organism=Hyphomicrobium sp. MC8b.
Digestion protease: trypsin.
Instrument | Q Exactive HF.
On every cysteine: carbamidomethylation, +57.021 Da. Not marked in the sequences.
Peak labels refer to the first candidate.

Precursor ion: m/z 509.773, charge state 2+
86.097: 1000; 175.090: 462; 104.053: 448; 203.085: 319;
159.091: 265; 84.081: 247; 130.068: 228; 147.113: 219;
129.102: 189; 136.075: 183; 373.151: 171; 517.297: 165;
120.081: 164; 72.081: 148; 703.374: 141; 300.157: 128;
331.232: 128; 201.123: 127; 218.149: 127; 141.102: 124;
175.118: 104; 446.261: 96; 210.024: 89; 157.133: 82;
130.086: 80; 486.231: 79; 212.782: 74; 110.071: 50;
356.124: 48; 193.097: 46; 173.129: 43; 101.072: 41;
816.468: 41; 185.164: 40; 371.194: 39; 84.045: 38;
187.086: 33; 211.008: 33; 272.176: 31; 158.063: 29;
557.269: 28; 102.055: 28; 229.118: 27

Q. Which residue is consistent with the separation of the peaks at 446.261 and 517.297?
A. The spacing comes out at 71.036. That corresponds to alanine (A), residue mass 71.037.

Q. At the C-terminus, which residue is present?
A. Residue: lysine (K).

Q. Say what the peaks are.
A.
147.11 y1 +K
218.15 y2 +A
331.23 y3 +L
446.26 y4 +D
517.30 y5 +A
703.37 y6 +W
816.47 y7 +L
203.09 b2 +MA
129.10 y1-H2O
130.09 y1-NH3
201.12 y2-NH3
175.09 a2
229.12 int. DL
300.16 int. ADL
371.19 int. ADLA
373.15 int. WAD
486.23 int. LWAD
84.08 Imm-K-NH3
86.10 Imm-L/I
104.05 Imm-M
159.09 Imm-W

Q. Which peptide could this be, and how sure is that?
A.
1) MALWADLAK, 0.99

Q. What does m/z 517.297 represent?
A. The ion y5 accounts for m/z 517.297: the last 5 residues (ADLAK), charge 1+.